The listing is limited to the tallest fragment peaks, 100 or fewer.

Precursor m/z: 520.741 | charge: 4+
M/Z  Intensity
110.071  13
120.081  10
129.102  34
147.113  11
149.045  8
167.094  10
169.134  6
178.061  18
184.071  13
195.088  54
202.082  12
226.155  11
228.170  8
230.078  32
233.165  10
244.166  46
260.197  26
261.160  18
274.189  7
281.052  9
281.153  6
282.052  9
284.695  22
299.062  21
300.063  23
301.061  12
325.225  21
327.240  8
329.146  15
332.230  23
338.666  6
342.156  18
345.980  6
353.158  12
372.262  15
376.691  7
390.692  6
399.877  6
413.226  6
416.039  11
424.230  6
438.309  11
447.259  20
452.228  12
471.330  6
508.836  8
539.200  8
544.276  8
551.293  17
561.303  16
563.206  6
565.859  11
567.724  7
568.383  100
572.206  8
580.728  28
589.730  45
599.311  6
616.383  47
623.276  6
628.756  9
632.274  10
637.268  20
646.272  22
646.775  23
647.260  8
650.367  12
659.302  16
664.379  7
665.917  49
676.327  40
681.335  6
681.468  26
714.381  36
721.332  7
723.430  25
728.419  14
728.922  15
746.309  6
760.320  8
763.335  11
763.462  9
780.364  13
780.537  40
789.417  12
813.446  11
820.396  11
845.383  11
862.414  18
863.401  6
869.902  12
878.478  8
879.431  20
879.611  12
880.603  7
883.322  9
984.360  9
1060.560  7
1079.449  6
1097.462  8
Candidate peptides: {"GHFGC(cys)VYHGTLLDNDGKK": "85%"}
Modifications: cysteinylation on C5 | Monoisotopic mass: 2078.9302 Da | Explained intensity: 31% | Bonds covered: 12 of 17 | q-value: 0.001 | Source protein: Hepatocyte growth factor receptor (MET, P08581) | Observed mass: 2078.935 Da
Assigned peaks: immonium H (110.07), immonium F (120.08), y1-H2O (129.10), y1 (147.11), a2 (167.09), b2 (195.09), y5++ (281.15), y3 (332.23), y6++ (338.67), b3 (342.16), y11+++ (399.88), y4 (447.26), b9++ (539.20), y5-NH3 (544.28), y5 (561.30), b10-H2O++ (580.73), b10++ (589.73), y11++ (599.31), b11-H2O++ (637.27), b11++ (646.27), b11++ iso1 (646.78), y6-NH3 (659.30), y6 (676.33), b13++ (760.32), y7 (789.42), y15++ (869.90), b7 (883.32), y10 (1060.56)

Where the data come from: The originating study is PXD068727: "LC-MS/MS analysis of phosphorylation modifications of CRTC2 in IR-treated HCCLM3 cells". Taxon: Homo sapiens. CRTC2 pull-down with Dynabeads from irradiated cells; reduction, alkylation, overnight trypsin digestion; EASY-nLC 1200 C18 nano-LC, 130 min gradient; Orbitrap Eclipse, data-dependent acquisition, MS1 60,000 and MS2 15,000 resolution. The sample: strain: HCCLM3; material: cells; treatment: ionizing irradiation; extract: CRTC2 pull-down, tryptic digest. Peptides were produced with trypsin as the protease. The peptide ions were fragmented by HCD; the mass spectrometer was Orbitrap Eclipse.